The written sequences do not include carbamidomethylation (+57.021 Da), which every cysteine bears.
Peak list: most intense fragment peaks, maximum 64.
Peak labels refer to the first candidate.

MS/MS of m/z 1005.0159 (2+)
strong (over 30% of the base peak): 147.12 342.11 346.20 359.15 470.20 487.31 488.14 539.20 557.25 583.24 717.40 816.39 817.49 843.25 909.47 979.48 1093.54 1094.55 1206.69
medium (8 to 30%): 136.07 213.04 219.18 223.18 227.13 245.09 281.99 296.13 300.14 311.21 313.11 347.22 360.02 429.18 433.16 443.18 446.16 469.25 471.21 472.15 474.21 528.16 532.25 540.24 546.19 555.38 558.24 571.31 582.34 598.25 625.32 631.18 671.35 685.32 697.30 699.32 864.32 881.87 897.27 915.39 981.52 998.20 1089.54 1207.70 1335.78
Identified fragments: imm Y (136.07), y(1) (147.12), a(2) (219.18), y(3) (359.15), y(4)-H2O (469.25), y(4) (487.31), b(5)-H2O (528.16), b(5) (546.19), y(5)-H2O (598.25), y(6)-H2O (699.32), y(6) (717.40), y(7) (816.39), y(15)^2+ (881.87), y(8) (979.48), y(9) (1093.54), y(9) isotope (1094.55), y(10) (1206.69), y(10) isotope (1207.70)
Possible identities:
1) VFSPDEQLNYVTEQLVK, probability 99%
Modifications: none
Molecular formula: C91H141N21O30
Error: +1.0 ppm
Explained intensity: 34%
Cleavages seen: 10 of 16
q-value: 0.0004
From protein: AMP-dependent synthetase and ligase (Tery_2109, Q113H9)
Stretches of unproven order: V1-F2, S3-D5, E6-Q7, T12-E13, L15-V16

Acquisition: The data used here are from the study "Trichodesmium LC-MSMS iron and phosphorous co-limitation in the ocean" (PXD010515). The biological source of the sample is Trichodesmium erythraeum IMS101. Trichodesmium erythraeum IMS101 was grown under replete, iron-limited, phosphorus-limited and Fe/P co-limited conditions. Cell lines had been selected under 380 or 750 ppm CO2 for about 7 years. The study compares label-free proteomes across nutrient and CO2 treatments with three biological replicates each. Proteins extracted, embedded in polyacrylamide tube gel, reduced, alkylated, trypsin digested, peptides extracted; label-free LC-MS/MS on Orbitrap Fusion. Sample conditions: strain: IMS101. Digestion of the proteins employed trypsin. MS instrument: Orbitrap Fusion. Fragment tolerance: 0.5 m/z.